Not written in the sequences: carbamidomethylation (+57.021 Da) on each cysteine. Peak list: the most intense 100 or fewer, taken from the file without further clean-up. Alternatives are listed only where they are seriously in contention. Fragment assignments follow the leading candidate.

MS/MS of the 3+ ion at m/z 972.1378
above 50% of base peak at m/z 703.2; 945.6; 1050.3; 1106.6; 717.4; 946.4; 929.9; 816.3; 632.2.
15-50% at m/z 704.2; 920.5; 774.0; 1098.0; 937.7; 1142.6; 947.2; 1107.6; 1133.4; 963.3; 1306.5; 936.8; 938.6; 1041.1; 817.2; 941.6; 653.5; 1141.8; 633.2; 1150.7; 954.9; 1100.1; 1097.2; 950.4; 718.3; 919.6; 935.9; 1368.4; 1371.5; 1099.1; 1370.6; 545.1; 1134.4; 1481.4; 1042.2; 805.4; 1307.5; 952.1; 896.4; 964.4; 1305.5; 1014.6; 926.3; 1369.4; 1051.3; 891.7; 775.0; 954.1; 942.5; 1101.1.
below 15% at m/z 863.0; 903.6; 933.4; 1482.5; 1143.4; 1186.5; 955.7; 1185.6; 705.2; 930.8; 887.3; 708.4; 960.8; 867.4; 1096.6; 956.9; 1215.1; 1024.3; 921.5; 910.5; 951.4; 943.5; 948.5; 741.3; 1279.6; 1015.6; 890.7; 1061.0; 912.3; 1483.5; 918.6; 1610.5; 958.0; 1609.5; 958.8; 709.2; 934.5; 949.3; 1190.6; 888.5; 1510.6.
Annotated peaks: 545.1 -> y4+; 632.2 -> y5+; 703.2 -> y6+; 816.3 -> y7+; 963.3 -> y8+; 1133.4 -> y10+; 1190.6 -> y11+; 1305.5 -> y12+; 717.4 -> y13++; 945.6 -> y17++; 1014.6 -> y18++; 887.3 -> b8+; 1024.3 -> b9+; 741.3 -> b13++; 805.4 -> b14++; 863.0 -> b15++; 891.7 -> b16++; 1050.3 -> b19++; 1106.6 -> b20++; 1185.6 -> b22++; 1306.5 -> b24++; 1370.6 -> b25++; 774.0 -> y14++ or b7+; 633.2 -> y5+ isotope; 704.2 -> y6+ isotope; 817.2 -> y7+ isotope; 964.4 -> y8+ isotope; 1134.4 -> y10+ isotope
Suggested sequence: DLEEETGLHTGWIQN[Deamidated]GGLFIASNQQR
Chance of being right: 95%
PTMs: deamidation on N15
Formula: C126H192N36O44
Calculated monoisotopic mass: 2913.3893 Da
Matched intensity: 41%
Backbone bonds with an ion: 13 of 25
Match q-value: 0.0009
Neutral mass: 2913.392 Da
Order not fixed by the main ion series: D1-L8, T10-I13, G17-L18, N23-Q24

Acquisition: The sample: material: liver. Proteolytic enzyme: trypsin. Precursor fragmentation: CID. Fragment tolerance: 0.5 m/z.